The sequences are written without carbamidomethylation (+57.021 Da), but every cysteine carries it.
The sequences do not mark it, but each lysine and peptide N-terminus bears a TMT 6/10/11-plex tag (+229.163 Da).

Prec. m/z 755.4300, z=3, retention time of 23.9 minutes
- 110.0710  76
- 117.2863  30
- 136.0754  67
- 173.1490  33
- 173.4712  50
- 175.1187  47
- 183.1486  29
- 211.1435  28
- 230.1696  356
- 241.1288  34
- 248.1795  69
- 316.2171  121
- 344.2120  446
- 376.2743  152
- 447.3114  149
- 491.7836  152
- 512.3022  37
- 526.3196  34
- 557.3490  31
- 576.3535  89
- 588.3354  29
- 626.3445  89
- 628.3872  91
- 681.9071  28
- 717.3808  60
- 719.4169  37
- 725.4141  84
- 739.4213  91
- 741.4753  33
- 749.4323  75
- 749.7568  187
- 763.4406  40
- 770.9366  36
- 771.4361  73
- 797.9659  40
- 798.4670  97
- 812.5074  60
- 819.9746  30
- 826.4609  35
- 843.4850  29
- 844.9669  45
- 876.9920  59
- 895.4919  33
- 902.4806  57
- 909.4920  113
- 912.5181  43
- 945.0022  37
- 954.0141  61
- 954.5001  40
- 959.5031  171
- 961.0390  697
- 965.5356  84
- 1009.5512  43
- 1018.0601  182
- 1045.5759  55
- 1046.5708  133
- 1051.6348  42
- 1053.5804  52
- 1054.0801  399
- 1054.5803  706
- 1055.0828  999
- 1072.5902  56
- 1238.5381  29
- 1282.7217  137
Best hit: NPANVTRPLLGYYEAK (0.99)
Chemical formula: C98[13C]8H168N24[15N]2O28
Calculated monoisotopic mass: 2263.2730 Da
Protein's organism: Chaetomium thermophilum
Observed mass: 2263.268 Da
Peak assignments:
1054.58 y7-H2O
961.04 y15²⁺
344.21 b1
230.17 tag ion
749.76 precursor-NH3³⁺
959.50 y6
491.78 b7²⁺
376.27 y1
447.31 y2
1282.72 y9
316.22 a1
909.49 b14²⁺
798.47 a6
739.42 y4
626.34 b4
576.35 y3
725.41 b5
965.54 b7-NH3
749.43 precursor-H2O³⁺
136.08 imm. Y
876.99 y13²⁺
902.48 y5
1072.59 y7
844.97 b13²⁺
912.52 y14²⁺
763.44 b12²⁺
512.30 b3
945.00 b15²⁺
826.46 b6
819.97 y12²⁺
183.15 internal PL-CO
588.34 b9-NH3²⁺
681.91 b11²⁺
211.14 internal PL

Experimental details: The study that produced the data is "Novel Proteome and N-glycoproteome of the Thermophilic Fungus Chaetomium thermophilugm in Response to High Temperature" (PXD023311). The sample material stems from Thermochaetoides thermophila. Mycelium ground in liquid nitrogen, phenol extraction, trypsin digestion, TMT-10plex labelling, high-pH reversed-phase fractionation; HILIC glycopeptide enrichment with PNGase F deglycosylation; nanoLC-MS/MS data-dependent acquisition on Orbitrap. Sample details: strain: CGMCC 3.17990; material: mycelium; medium: CCM medium; time: 3 days growth; temperature: 30, 50 and 55 °C mixed in one TMT set; fraction: 7. Proteolytic enzyme: trypsin. Tandem mass spectra were obtained on Q Exactive Plus by means of HCD fragmentation.